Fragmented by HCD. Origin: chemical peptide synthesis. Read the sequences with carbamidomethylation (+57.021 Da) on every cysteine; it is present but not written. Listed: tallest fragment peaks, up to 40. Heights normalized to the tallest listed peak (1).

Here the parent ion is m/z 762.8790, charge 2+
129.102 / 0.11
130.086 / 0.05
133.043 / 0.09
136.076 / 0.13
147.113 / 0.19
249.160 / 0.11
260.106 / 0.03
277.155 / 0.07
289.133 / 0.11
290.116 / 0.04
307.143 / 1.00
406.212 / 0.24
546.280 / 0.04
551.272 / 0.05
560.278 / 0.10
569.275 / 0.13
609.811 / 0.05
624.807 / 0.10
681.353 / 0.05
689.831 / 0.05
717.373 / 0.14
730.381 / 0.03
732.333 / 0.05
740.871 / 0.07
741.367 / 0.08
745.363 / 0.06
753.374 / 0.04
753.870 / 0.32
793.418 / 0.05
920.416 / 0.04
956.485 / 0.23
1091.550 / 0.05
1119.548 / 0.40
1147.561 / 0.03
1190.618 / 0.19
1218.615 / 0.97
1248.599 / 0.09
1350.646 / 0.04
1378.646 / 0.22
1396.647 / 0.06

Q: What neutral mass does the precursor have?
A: Evaluating 2 × (m/z − 1.00728) gives 1523.743 Da.

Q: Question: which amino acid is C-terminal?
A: Lysine (K).

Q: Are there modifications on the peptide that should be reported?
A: The answer is no.

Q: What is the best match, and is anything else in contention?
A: YLTARSTYYVCK (prob. 99%)

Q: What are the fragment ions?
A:
y1	147.113
y2	307.143
y3	406.212
y4	569.275
y5	732.333
y7	920.416
y9	1147.561
y10	1248.599
y10++	624.807
y11++	681.353
b2	277.155
b7	793.418
b8	956.485
b9	1119.548
b9++	560.278
b10	1218.615
b10++	609.811
b11	1378.646
b11++	689.831
y1-H2O	129.102
y1-NH3	130.086
y2-H2O	289.133
y2-NH3	290.116
b9-H2O++	551.272
a2	249.160
a9	1091.550
a10	1190.618
a11	1350.646
prec-H2O++	753.870
VC internal	260.106
imm C(cam)	133.043
imm Y	136.076